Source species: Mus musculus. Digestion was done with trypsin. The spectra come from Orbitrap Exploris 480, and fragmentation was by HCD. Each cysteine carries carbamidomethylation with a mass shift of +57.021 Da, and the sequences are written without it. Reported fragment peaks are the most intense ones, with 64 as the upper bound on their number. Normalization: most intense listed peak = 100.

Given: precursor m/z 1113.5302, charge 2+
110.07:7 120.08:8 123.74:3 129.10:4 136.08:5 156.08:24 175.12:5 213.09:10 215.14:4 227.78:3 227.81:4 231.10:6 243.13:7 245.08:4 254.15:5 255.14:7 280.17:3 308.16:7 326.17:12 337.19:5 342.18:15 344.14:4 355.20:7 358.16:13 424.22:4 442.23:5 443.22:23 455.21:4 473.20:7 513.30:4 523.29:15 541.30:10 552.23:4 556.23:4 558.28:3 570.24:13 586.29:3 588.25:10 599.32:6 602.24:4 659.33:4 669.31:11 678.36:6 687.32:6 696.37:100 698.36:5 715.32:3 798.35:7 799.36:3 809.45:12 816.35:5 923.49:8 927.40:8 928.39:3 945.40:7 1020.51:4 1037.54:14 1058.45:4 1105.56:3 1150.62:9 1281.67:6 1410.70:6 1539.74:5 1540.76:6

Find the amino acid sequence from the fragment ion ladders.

The 2+ precursor ion, m/z 1113.5302, has neutral mass 2225.046 Da.

y-ion ladder, read starting at the C-terminus, from H2O plus a proton (19.018):
y1 156.08: +137.06 = H
y2 255.14: +99.06 = V
y3 342.18: +87.04 = S
y4 443.22: +101.04 = T
y? 599.32: +156.10 = tentatively R, or G + V, order unknown
y? 696.37: +97.05 = P
y? 809.45: +113.08 = L/I
y? 923.49: +114.04 = N
y? 1037.54: +114.05 = N
y? 1150.62: +113.08 = L/I
y? 1281.67: +131.05 = M
y? 1410.70: +129.03 = E
y? 1539.74: +129.04 = E
Last y ion to whole peptide (MH+): 686.31 = unidentified residues

b ladder from the N-terminus, baseline proton = 1.007:
b2 231.10: +230.09 = tentatively E + T, or M + V, order unknown
b? 588.25: +357.15 = unidentified residues
b? 687.32: +99.07 = V
b? 816.35: +129.03 = E
b? 945.40: +129.05 = E

Result: [gap 230.09][gap 357.15]VEEMLNNLP[gap 156.10]TSVH, incomplete where a mass is shown. L is written for L/I.

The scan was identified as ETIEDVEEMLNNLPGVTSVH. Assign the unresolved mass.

Gap 230.09 -> ET (230.090)
Gap 357.15 -> IED (357.154)
Gap 156.10 -> GV (156.090)
Whole peptide: calculated 2225.052 Da, measured 2225.046.

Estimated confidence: 0.99
Assignments:
156.08 y1
255.14 y2
342.18 y3
443.22 y4
599.32 y6
696.37 y7
809.45 y8
923.49 y9
1037.54 y10
1150.62 y11
1281.67 y12
1410.70 y13
1539.74 y14
231.10 b2
588.25 b5
687.32 b6
816.35 b7
945.40 b8
678.36 y7-H2O
1020.51 y10-NH3
213.09 b2-H2O
326.17 b3-H2O
455.21 b4-H2O
570.24 b5-H2O
669.31 b6-H2O
798.35 b7-H2O
927.40 b8-H2O
215.14 TI internal
243.13 IE internal
245.08 ED internal
254.15 PGV internal
344.14 EDV internal
355.20 PGVT internal
358.16 IED internal
442.23 PGVTS internal
541.30 PGVTSV internal
110.07 immonium H